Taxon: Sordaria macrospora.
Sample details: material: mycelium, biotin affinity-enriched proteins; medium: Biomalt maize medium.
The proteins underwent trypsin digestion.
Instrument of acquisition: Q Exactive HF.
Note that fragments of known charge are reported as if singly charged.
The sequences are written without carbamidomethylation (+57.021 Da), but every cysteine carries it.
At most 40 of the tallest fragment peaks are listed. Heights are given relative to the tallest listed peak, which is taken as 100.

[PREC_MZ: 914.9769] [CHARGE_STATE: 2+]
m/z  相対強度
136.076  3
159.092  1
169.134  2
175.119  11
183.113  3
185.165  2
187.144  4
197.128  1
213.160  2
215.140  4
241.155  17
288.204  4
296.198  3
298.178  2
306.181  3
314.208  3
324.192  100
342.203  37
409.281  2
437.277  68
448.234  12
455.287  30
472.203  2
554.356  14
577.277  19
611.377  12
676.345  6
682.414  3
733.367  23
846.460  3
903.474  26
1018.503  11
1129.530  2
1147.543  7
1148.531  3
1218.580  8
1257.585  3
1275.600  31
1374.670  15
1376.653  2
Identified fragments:
b(3)-H2O	324.192
b(4)-H2O	437.277
b(3)	342.203
y(12)	1275.600
b(4)	455.287
y(8)	903.474
y(6)	733.367
y(4)	577.277
b(2)	241.155
y(13)	1374.670
b(5)	554.356
b(6)	611.377
y(3)	448.234
y(1)	175.119
y(9)	1018.503
y(11)	1218.580
y(10)	1147.543
y(5)	676.345
internal TI-CO	187.144
internal TI	215.140
y(2)	288.204
b(7)	682.414
a(3)	314.208
y(12)-H2O	1257.585
y(7)	846.460
a(2)	213.160
y(10)-H2O	1129.530
internal TI-H2O	197.128
Putative peptide: [Formyl]-IVTIVGAEDGLGVECLR, probable, 90%
Modified residues: formylation on the N-terminus
Chemical formula: C78H133N21O27S
Precursor mass error: -0.4 ppm
Explained intensity: 94%
Bond coverage: 15 of 16
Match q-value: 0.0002
From protein: Biotin carboxylase (SMACR_09567, A0A8S8ZG96)
Organism: Sordaria macrospora
Precursor neutral mass: 1827.939 Da
Order taken from the database: I1-V2